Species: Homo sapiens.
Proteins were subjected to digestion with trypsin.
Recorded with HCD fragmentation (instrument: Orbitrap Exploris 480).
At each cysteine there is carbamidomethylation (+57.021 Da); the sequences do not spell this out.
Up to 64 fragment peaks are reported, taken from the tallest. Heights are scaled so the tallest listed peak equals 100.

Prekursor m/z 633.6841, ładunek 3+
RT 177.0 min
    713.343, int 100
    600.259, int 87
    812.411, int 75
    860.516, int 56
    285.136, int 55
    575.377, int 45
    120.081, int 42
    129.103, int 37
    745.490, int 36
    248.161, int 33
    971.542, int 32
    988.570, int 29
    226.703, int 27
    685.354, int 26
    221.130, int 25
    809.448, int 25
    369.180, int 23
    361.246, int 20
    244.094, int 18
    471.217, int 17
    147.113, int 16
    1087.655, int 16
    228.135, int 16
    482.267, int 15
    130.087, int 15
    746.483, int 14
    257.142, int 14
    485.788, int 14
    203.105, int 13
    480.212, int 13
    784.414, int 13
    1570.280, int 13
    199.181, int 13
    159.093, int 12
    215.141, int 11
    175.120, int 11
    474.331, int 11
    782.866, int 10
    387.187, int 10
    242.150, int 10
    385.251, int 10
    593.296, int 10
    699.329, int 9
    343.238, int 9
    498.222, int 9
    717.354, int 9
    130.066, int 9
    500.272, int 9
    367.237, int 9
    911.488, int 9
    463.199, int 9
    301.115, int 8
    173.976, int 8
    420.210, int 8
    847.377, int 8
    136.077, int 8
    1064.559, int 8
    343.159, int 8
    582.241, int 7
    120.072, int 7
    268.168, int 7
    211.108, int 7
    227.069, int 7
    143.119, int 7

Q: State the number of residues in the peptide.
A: 16 residues.

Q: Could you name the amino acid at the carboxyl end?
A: Lysine, written K.

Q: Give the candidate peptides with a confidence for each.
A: HFWEIVVQDGITLITK
How sure: 99%
Runners-up: none found

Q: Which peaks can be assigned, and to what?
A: 120.081: immonium F; 129.103: y1-H2O; 130.087: y1-NH3; 147.113: y1; 159.093: immonium W; 215.141: internal-IT; 228.135: internal-VQ; 244.094: internal-QD; 248.161: y2; 257.142: a2; 285.136: b2; 301.115: internal-QDG; 343.238: y3-H2O; 361.246: y3; 387.187: internal-DGIT; 463.199: internal-FWE; 471.217: b3; 474.331: y4; 485.788: y9-H2O++; 575.377: y5; 600.259: b4; 685.354: a5; 713.343: b5; 745.490: y7; 784.414: a6; 812.411: b6; 860.516: y8; 911.488: b7; 971.542: y9-NH3; 988.570: y9

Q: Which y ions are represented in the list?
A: y1, y2, y3, y4, y5, y7, y8 and y9.

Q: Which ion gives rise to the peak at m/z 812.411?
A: The ion at m/z 812.411 is b6, corresponding to the first 6 residues (HFWEIV), charge 1+.